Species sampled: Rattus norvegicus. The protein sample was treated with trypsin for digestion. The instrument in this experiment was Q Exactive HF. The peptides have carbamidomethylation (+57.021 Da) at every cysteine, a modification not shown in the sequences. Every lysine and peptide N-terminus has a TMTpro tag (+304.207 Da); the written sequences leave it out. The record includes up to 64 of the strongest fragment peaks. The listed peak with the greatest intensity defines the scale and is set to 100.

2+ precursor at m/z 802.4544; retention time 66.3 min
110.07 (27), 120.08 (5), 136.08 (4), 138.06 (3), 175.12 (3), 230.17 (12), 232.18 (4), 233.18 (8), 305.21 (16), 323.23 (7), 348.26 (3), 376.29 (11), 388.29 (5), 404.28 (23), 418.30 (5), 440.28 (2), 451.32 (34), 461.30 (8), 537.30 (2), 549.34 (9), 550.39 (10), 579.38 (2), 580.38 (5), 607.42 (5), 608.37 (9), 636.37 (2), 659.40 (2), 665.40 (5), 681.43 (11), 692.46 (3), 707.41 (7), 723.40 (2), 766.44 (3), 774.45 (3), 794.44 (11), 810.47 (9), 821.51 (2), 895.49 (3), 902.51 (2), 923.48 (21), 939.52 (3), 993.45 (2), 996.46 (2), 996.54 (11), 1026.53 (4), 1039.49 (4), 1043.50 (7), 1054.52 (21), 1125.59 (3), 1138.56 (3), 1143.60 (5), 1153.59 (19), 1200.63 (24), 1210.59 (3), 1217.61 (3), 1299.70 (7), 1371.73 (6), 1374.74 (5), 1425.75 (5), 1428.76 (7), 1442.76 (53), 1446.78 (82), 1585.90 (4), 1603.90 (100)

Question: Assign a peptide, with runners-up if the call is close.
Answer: VGFGEEMVK
Confidence: 0.99

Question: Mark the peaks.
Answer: 1603.90 = precursor, 451.32 = y1, 1200.63 = y8, 404.28 = b1, 1054.52 = b7, 923.48 = b6, 1153.59 = b8, 305.21 = cleaved tag, 681.43 = y3, 996.54 = y6, 376.29 = a1, 794.44 = b5, 550.39 = y2, 810.47 = y4, 608.37 = b3, 461.30 = b2, 580.38 = a3, 1143.60 = y7, 120.08 = imm F, 665.40 = b4, 1026.53 = a7, 895.49 = a6, 1125.59 = y7-H2O, 939.52 = y5, 766.44 = a5